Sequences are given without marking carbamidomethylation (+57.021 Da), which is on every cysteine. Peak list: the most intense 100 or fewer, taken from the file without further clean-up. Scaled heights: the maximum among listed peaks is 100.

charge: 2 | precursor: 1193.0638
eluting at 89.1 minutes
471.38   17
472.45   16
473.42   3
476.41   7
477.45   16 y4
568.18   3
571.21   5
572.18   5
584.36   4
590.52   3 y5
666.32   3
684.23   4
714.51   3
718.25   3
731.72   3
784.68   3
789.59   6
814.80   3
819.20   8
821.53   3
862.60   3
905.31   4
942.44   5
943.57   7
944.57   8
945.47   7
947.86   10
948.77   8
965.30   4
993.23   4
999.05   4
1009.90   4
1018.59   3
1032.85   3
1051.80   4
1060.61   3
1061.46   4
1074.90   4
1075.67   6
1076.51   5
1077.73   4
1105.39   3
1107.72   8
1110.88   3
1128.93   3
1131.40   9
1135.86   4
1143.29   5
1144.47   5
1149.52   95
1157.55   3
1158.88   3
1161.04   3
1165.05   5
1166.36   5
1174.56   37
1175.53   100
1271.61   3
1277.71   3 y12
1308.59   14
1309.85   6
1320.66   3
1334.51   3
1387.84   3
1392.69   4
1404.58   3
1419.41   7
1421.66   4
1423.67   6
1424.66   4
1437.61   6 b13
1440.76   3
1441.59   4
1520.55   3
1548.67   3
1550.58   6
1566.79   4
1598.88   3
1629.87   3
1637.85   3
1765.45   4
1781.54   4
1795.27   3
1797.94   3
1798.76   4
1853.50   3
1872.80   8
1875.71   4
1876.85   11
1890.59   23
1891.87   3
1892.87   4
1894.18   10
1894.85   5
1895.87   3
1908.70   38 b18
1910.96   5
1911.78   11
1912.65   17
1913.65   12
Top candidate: VMDWDSTSADDTIGTAEIPLNK[Label:13C(6)] - 0.80
Neutral mass: 2384.113 Da

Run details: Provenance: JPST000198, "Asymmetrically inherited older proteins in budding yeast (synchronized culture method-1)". Biological source: Saccharomyces cerevisiae. The study looks for older proteins that are asymmetrically kept by budding yeast mother cells during division. Cells were synchronized in G1 with alpha-factor mating pheromone, then grown through one cycle while newly made proteins were labelled with a stable isotope amino acid. Mother and daughter cells were then separated and analysed in three datasets, each split into fractions. Conditions of this sample: material: mother cells; treatment: alpha-factor synchronization; time: one cell cycle after G1 release; fraction: fraction 1. Cleavage enzyme: trypsin. Data were collected on LTQ Orbitrap. Low-resolution MS/MS; allow 0.5 m/z on fragment masses.